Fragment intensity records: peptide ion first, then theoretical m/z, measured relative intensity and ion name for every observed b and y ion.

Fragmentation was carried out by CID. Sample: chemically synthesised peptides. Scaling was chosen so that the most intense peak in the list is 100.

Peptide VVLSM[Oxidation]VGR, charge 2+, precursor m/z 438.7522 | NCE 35
  175.119;4 y1
  199.144;42 b2
  232.140;5 y2
  239.626;1 y4++
  312.228;9 b3
  331.209;10 y3
  339.684;30 y6++
  389.218;6 y7++
  399.260;5 b4
  478.244;4 y4
  546.296;9 b5
  565.276;28 y5
  645.364;4 b6
  678.360;100 y6
  702.385;2 b7
  777.429;2 y7

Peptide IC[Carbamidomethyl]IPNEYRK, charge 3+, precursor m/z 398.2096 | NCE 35
  233.642;5 y3++
  274.122;29 b2
  303.214;1 y2
  355.185;2 y5++
  387.206;9 b3
  403.711;12 y6++
  460.253;100 y7++
  466.277;5 y3
  523.758;2 b8++
  540.269;100 y8++
  595.320;4 y4
  709.363;3 y5
  727.344;1 b6
  806.416;12 y6

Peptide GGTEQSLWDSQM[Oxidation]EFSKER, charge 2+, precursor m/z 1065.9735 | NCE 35
  519.289;13 y4
  666.357;22 y5
  673.315;9 b7
  795.400;13 y6
  829.878;13 y13++
  859.394;13 b8
  893.907;13 y14++
  942.435;13 y7
  958.428;9 y15++
  974.421;30 b9
  1008.952;9 y16++
  1037.463;9 y17++
  1157.526;100 y9
  1272.552;61 y10
  1458.632;65 y11
  1571.716;13 y12
  1612.658;4 b14
  1658.748;13 y13
  1827.785;4 b16
  1956.828;9 b17

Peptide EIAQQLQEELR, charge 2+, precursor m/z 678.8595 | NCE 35
  243.134;5 b2
  288.203;27 y2
  314.171;4 b3
  417.246;35 y3
  442.230;7 b4
  458.248;3 y7++
  522.278;35 y8++
  546.288;85 y4
  557.796;96 y9++
  570.288;15 b5
  614.338;4 y10++
  683.372;13 b6
  787.431;99 y6
  811.431;17 b7
  915.489;100 y7
  940.473;13 b8
  1043.548;27 y8
  1069.516;12 b9
  1114.585;40 y9
  1182.600;14 b10